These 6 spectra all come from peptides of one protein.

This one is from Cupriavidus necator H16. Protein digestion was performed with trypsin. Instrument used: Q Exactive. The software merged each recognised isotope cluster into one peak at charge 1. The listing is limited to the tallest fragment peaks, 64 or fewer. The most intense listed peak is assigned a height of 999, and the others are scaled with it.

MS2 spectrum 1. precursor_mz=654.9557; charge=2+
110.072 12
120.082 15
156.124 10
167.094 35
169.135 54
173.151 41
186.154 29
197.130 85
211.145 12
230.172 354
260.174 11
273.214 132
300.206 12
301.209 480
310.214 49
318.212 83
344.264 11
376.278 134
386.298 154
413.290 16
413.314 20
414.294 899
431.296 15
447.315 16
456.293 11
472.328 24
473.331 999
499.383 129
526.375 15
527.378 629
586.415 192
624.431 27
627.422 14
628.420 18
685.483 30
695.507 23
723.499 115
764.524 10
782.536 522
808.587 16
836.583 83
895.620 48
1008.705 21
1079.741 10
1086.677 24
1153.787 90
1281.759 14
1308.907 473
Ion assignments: {"376.278": "y1 +K[TMT6plex]", "473.331": "y2 +P", "586.415": "y3 +L", "685.483": "y4 +V", "782.536": "y5 +P", "895.620": "y6 +I", "1008.705": "y7 +L", "301.209": "b1 +[TMT6plex]-A", "414.294": "b2 +L", "527.378": "b3 +I", "624.431": "b4 +P", "723.499": "b5 +V", "836.583": "b6 +L", "273.214": "a1", "386.298": "a2", "499.383": "a3", "695.507": "a5", "808.587": "a6", "1308.907": "precursor", "169.135": "int. PV-CO", "197.130": "int. PV", "211.145": "int. IP", "310.214": "int. IPV", "230.172": "tag ion"}
Candidates, best first:
* [TMT6plex]-ALIPVLPK[TMT6plex] (almost certain, 99%)

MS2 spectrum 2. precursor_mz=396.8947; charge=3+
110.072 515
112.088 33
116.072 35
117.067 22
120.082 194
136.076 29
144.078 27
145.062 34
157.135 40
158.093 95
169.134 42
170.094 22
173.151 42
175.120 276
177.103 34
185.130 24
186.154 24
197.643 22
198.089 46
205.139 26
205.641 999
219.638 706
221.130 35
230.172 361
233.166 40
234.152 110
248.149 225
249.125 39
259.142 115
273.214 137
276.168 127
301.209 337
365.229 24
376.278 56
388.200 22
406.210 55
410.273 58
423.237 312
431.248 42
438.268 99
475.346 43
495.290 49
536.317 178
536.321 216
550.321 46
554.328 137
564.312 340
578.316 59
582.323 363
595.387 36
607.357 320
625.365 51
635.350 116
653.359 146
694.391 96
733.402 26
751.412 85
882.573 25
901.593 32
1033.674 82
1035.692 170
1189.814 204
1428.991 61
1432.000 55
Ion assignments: {"175.120": "y1 +R", "276.168": "y2 +T", "423.237": "y3 +F", "536.317": "y4 +L", "607.357": "y5 +A", "694.391": "y6 +S", "751.412": "y7 +G", "301.209": "b1 +[TMT6plex]-A", "438.268": "b2 +H", "219.638": "b2^2", "495.290": "b3 +G", "248.149": "b3^2", "582.323": "b4 +S", "653.359": "b5 +A", "158.093": "y1-NH3", "259.142": "y2-NH3", "406.210": "y3-NH3", "733.402": "y7-H2O", "564.312": "b4-H2O", "635.350": "b5-H2O", "273.214": "a1", "410.273": "a2", "554.328": "a4", "625.365": "a5", "117.067": "int. GS-CO", "145.062": "int. GS", "157.135": "int. AL-CO", "185.130": "int. AL", "221.130": "int. FT-CO", "249.125": "int. FT", "110.072": "immonium H", "112.088": "immonium R-NH3", "120.082": "immonium F", "230.172": "tag ion"}
Candidates, best first:
* [TMT6plex]-AHGSALFTR (almost certain, 99%)

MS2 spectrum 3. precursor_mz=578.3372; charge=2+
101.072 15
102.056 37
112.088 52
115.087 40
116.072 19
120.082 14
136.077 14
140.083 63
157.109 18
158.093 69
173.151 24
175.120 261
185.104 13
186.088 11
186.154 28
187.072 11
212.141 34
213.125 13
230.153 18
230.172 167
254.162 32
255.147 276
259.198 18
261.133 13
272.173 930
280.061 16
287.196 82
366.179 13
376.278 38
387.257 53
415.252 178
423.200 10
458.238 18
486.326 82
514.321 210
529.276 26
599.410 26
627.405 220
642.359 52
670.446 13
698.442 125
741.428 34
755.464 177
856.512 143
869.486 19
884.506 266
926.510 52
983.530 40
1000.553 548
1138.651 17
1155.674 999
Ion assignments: {"175.120": "y1 +R", "272.173": "y2 +P", "458.238": "y4 +GE", "529.276": "y5 +A", "642.359": "y6 +L", "741.428": "y7 +V", "869.486": "y8 +Q", "287.196": "b1 +[TMT6plex]-G", "415.252": "b2 +Q", "514.321": "b3 +V", "627.405": "b4 +L", "698.442": "b5 +A", "755.464": "b6 +G", "884.506": "b7 +E", "157.109": "y1-H2O", "158.093": "y1-NH3", "254.162": "y2-H2O", "255.147": "y2-NH3", "259.198": "a1", "387.257": "a2", "486.326": "a3", "599.410": "a4", "670.446": "a5", "856.512": "a7", "1155.674": "precursor", "187.072": "int. GE", "101.072": "immonium Q", "102.056": "immonium E", "112.088": "immonium R-NH3", "230.172": "tag ion"}
Candidates, best first:
* [TMT6plex]-GQVLAGEPR (almost certain, 99%)

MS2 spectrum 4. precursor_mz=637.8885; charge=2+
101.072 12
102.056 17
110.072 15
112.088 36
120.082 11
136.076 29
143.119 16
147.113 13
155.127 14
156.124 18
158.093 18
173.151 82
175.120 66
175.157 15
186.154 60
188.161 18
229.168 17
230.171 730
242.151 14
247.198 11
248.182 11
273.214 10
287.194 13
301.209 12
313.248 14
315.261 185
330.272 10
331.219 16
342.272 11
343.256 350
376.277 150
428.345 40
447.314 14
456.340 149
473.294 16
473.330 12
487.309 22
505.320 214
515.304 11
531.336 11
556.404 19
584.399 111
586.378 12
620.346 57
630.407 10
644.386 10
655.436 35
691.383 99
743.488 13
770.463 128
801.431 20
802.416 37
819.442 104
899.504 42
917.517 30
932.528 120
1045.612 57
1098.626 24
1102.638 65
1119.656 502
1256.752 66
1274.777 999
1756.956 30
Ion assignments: {"376.277": "y1 +K[TMT6plex]", "505.320": "y2 +E", "620.346": "y3 +D", "691.383": "y4 +A", "819.442": "y5 +Q", "932.528": "y6 +I", "343.256": "b1 +[TMT6plex]-L", "456.340": "b2 +I", "584.399": "b3 +Q", "655.436": "b4 +A", "770.463": "b5 +D", "899.504": "b6 +E", "487.309": "y2-H2O", "801.431": "y5-H2O", "802.416": "y5-NH3", "315.261": "a1", "428.345": "a2", "556.404": "a3", "1274.777": "precursor", "101.072": "immonium Q", "102.056": "immonium E", "230.171": "tag ion"}
Candidates, best first:
* [TMT6plex]-LIQADEK[TMT6plex] (almost certain, 99%)

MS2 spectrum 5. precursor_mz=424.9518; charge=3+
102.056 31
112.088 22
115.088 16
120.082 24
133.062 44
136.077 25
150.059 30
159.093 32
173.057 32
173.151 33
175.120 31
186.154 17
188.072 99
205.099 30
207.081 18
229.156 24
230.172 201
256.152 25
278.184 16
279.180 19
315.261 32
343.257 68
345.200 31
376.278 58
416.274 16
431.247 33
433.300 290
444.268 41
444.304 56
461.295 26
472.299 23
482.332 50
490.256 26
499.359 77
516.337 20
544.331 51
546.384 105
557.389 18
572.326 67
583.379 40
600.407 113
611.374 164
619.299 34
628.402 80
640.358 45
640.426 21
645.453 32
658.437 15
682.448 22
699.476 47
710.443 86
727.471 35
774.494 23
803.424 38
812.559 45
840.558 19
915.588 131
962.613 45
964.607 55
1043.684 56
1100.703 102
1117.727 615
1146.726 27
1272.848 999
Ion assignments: {"376.278": "y1 +K[TMT6plex]", "433.300": "y2 +G", "546.384": "y3 +I", "645.453": "y4 +V", "774.494": "y5 +E", "343.257": "b1 +[TMT6plex]-I", "499.359": "b2 +R", "628.402": "b3 +E", "727.471": "b4 +V", "840.558": "b5 +I", "416.274": "y2-NH3", "482.332": "b2-NH3", "611.374": "b3-NH3", "710.443": "b4-NH3", "315.261": "a1", "600.407": "a3", "699.476": "a4", "812.559": "a5", "1272.848": "precursor", "102.056": "immonium E", "112.088": "immonium R-NH3", "230.172": "tag ion"}
Candidates, best first:
* [TMT6plex]-IREVIGK[TMT6plex] (almost certain, 99%)

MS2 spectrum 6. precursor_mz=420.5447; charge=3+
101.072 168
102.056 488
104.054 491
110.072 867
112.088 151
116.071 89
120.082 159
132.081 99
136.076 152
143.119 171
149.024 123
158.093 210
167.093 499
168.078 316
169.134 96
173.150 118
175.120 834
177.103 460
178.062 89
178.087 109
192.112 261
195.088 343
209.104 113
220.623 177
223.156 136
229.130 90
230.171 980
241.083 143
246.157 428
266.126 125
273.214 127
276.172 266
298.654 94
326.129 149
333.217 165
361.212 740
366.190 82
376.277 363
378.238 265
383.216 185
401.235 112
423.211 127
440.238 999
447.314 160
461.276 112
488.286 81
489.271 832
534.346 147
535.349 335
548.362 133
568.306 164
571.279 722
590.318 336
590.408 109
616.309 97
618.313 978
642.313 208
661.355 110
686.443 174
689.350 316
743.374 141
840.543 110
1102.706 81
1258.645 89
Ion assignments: {"175.120": "y1 +R", "246.157": "y2 +A", "383.216": "y3 +H", "192.112": "y3^2", "440.238": "y4 +G", "220.623": "y4^2", "571.279": "y5 +M", "642.313": "y6 +A", "361.212": "b1 +[TMT6plex]-M", "489.271": "b2 +Q", "618.313": "b3 +E", "689.350": "b4 +A", "158.093": "y1-NH3", "229.130": "y2-NH3", "366.190": "y3-NH3", "423.211": "y4-NH3", "333.217": "a1", "461.276": "a2", "590.318": "a3", "661.355": "a4", "167.093": "int. GH-CO", "195.088": "int. GH", "209.104": "int. HA", "266.126": "int. GHA", "326.129": "int. MGH", "101.072": "immonium Q", "102.056": "immonium E", "104.054": "immonium M", "110.072": "immonium H", "112.088": "immonium R-NH3", "230.171": "tag ion"}
Candidates, best first:
* [TMT6plex]-MQEAMGHAR (almost certain, 99%)

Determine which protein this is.
Polyribonucleotide nucleotidyltransferase (pnp, Q0KCT4).

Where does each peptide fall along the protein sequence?
GQVLAGEPR (309-317), AHGSALFTR (339-347), ALIPVLPK (412-419), MQEAMGHAR (539-547), IREVIGK (567-573), LIQADEK (678-684).

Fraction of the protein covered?
Sequence coverage is 7% (49 of 723 residues).